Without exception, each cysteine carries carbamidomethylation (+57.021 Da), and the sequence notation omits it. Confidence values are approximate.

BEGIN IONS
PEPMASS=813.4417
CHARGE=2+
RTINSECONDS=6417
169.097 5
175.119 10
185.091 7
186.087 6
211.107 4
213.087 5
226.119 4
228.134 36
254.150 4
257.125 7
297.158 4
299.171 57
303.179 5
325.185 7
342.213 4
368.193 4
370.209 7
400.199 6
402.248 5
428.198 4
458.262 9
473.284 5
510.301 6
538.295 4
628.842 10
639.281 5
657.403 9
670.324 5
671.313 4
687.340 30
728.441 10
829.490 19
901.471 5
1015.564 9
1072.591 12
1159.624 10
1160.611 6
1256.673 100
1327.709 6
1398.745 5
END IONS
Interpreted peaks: int. AP (169.097), y1 (175.119), int. PS (185.091), int. NA (186.087), b2-NH3 (211.107), b2 (228.134), int. NAA (257.125), b3 (299.171), a4 (342.213), b4 (370.209), y4 (402.248), y5 (473.284), y13++ (628.842), y7 (657.403), y8 (728.441), y9 (829.490), y10 (1015.564), y11 (1072.591), y12 (1159.624), y13 (1256.673), y14 (1327.709), y15 (1398.745)
Sequence: INAAPSGWTAALAGVAR
Estimated confidence: 0.99
Other contenders: none close
PTMs: none; Elemental formula: C72H116N22O21; Monoisotopic mass: 1624.8685 Da; Explained intensity: 75%; Bonds covered: 12 of 16; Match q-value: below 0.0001

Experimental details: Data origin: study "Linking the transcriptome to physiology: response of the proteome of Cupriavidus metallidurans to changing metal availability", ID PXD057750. This sample is of Cupriavidus metallidurans CH34 origin. Sample conditions: medium: Tris-buffered mineral salt medium with sodium gluconate. Peptides were generated by digestion with trypsin. How were the spectra acquired? On Orbitrap Exploris 480, using HCD.